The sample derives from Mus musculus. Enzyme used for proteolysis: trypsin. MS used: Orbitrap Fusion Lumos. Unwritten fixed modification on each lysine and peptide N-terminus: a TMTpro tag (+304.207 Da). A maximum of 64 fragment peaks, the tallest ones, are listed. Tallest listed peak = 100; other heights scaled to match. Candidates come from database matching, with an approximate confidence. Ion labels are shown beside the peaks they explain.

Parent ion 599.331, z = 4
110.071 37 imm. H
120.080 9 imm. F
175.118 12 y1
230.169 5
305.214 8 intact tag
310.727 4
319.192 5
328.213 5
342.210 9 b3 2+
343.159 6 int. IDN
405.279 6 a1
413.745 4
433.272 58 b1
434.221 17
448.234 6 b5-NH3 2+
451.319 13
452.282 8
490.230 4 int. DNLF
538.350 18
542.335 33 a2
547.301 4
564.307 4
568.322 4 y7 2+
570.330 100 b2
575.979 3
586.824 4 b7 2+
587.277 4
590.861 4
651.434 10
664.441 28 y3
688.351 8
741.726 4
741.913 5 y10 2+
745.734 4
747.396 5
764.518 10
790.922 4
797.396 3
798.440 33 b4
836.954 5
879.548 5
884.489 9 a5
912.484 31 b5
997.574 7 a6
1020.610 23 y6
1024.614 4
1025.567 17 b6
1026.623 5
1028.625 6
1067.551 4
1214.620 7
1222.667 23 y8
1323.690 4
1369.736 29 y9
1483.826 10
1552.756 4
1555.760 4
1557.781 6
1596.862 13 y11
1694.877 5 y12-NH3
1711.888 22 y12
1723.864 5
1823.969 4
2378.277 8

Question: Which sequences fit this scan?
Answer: QHIDNLFSDLQDGKR
P(correct): 99%
Other candidates: none found

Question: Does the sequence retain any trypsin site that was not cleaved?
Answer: Count: 1. Location: after K14.

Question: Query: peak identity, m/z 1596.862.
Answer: m/z: 1596.862 | Ion: y11 | Description: the last 11 residues (NLFSDLQDGKR), charge 1+